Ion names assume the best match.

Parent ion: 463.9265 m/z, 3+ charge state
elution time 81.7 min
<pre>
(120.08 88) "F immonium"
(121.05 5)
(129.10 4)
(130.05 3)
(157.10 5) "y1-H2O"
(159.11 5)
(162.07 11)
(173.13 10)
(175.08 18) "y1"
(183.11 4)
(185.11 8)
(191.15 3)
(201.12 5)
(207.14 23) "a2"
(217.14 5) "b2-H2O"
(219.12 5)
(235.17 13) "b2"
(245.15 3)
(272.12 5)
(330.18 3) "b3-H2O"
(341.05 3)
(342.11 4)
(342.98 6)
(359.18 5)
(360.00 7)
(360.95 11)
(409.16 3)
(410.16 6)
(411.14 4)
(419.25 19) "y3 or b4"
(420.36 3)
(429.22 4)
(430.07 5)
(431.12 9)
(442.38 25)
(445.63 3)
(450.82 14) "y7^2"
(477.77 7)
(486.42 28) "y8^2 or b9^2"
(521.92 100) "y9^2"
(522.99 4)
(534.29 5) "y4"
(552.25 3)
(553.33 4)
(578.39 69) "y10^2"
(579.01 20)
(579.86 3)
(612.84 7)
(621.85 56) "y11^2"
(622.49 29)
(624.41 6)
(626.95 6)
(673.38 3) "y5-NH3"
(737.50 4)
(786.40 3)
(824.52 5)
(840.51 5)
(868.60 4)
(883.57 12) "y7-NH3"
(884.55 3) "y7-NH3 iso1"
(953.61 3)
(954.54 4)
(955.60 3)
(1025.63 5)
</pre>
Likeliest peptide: FSIAAPIRDMIR
Posterior probability: 0.99
Mods: none; Formula: C62H104N18O16S; Calculated monoisotopic mass: 1388.7598 Da; Mass error: -1.6 ppm; Explained intensity: 61%; Backbone bonds with an ion: 6 of 11; Measured neutral mass: 1388.758 Da; Stretches of unproven order: P6-R8, D9-I11

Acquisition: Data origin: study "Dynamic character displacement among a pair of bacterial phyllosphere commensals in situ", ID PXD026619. The study covers Rhizobium sp. Leaf68 and Sphingomonas sp. Leaf257. Two leaf commensal bacteria, Sphingomonas Leaf257 and Rhizobium Leaf68, were recovered from Arabidopsis phyllosphere after mono- or co-colonization and their proteomes compared. Growth on agar served as a reference to in planta conditions. The aim was to test whether co-occurrence shifts proteome allocation. Protease used: trypsin. Peptides were fragmented with HCD and the spectra were recorded on Orbitrap Fusion. Low-resolution MS/MS; allow 0.5 m/z on fragment masses.